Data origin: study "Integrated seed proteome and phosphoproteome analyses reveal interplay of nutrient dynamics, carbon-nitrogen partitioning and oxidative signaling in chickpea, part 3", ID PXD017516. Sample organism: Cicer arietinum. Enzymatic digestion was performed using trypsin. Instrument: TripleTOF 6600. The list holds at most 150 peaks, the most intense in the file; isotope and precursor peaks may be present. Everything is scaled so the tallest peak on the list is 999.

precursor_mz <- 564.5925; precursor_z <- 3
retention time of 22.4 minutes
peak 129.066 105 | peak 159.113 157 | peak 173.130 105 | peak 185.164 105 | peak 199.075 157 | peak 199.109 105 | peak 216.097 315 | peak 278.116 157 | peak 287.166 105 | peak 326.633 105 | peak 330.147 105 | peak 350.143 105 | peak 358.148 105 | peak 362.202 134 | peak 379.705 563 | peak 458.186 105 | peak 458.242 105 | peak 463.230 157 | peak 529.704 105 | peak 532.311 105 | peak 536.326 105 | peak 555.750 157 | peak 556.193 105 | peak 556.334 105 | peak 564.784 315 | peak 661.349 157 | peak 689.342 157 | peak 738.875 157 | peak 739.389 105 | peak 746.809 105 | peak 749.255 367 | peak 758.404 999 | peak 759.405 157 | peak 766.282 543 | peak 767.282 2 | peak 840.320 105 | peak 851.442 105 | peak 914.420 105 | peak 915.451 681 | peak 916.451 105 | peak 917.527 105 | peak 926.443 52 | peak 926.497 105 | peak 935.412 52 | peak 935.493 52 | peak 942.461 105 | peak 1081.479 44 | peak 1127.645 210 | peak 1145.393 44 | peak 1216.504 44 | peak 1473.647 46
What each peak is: b2 278.116, y3 362.202, y7^2 379.705, y5 532.311, y6 661.349, b7-NH3 749.255, y7 758.404, y7+i 759.405, b7 766.282, b7+i 767.282, y9 926.497
Peptide call: YNMENGGPAPEGITNK
Confidence: good, 90%
Not ruled out: none found
Elemental formula: C71H110N20O26S; Monoisotopic mass: 1690.7621 Da; Precursor mass error: -3.8 ppm; Protein match: phosphoglucomutase (alpha-D-glucose-1,6-bisphosphate-dependent) (LOC101501824, A0A1S2YDV8); Residues: 138-153; Organism: Cicer arietinum; Measured neutral mass: 1690.756 Da